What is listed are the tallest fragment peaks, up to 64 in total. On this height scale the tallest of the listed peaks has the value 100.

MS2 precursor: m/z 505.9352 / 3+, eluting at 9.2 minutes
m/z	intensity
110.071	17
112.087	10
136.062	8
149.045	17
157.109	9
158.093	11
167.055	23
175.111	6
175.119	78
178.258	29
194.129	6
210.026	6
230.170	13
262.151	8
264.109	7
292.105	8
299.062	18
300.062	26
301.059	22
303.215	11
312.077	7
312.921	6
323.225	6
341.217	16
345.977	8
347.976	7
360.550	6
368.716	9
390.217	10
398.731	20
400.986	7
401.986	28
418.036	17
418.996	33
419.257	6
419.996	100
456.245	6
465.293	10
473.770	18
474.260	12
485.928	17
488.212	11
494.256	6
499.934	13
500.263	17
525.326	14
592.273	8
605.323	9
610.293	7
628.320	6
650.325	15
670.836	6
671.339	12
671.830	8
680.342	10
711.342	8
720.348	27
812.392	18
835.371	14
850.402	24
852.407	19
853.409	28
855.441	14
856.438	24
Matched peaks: 175.119 [y1+ +R]; 525.326 [y4+ +PPR]; 341.217 [y5++ +R]; 398.731 [y6++ +D]; 456.245 [y7++ +D]; 419.257 [b1+ +[TMTpro]-N]; 605.323 [b3+ +AD]; 720.348 [b4+ +D]; 835.371 [b5+ +D]; 671.339 [b9++]; 157.109 [y1-H2O+]; 158.093 [y1-NH3+]; 390.217 [y6-NH3++]; 499.934 [precursor-H2O+++]; 500.263 [precursor-NH3+++]; 112.087 [immonium R-NH3]
Suggested sequence: [TMTpro]-NADDDRPPRR [near certain, 99%]
Mods: a TMTpro tag on the N-terminus
Chemical formula: C55[13C]7H103N21[15N]2O21
Mass error: -2.4 ppm
Intensity explained: 27%
Bonds covered: 6 of 9
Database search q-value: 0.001
Protein: Eukaryotic translation initiation factor 3 subunit A (Eif3a, P23116)
Protein's organism: Mus musculus
Observed mass: 1514.784 Da

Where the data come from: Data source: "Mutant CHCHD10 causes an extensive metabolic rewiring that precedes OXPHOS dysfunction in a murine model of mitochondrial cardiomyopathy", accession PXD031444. The sample was obtained from Mus musculus. Conditions of this sample: material: heart. The protein sample was treated with trypsin for digestion. The mass spectrometer used was Orbitrap Fusion Lumos, with HCD as the fragmentation method.